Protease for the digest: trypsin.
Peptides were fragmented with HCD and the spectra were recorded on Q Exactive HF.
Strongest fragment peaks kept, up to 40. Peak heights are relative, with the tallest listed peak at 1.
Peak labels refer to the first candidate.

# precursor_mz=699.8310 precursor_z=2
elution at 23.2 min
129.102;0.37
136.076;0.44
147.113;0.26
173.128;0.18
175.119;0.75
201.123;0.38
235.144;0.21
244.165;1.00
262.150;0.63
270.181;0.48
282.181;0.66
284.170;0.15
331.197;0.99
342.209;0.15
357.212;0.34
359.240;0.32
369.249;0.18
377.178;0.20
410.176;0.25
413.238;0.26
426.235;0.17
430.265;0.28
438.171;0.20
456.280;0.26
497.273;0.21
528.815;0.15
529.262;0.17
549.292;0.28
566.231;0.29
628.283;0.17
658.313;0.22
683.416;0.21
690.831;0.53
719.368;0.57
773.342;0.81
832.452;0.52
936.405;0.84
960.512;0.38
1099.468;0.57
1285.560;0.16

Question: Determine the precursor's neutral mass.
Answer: The neutral mass is 1397.647 Da, from (m/z − 1.00728) × 2.

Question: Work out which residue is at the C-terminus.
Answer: Lysine, symbol K.

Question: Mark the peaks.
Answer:
mz,ion
129.102,y1-H2O
136.076,immonium Y
147.113,y1
173.128,a2
201.123,b2
282.181,b3-H2O
284.170,y2
658.313,y6
690.831,prec-H2O 2+
773.342,y7
936.405,y8
1099.468,y9
1285.560,y11

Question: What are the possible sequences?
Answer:
1. ISVYYN(+0.98)EASSHK (0.99)

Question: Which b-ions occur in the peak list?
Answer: b2.

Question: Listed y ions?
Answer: y1, y2, y6, y7, y8, y9 and y11.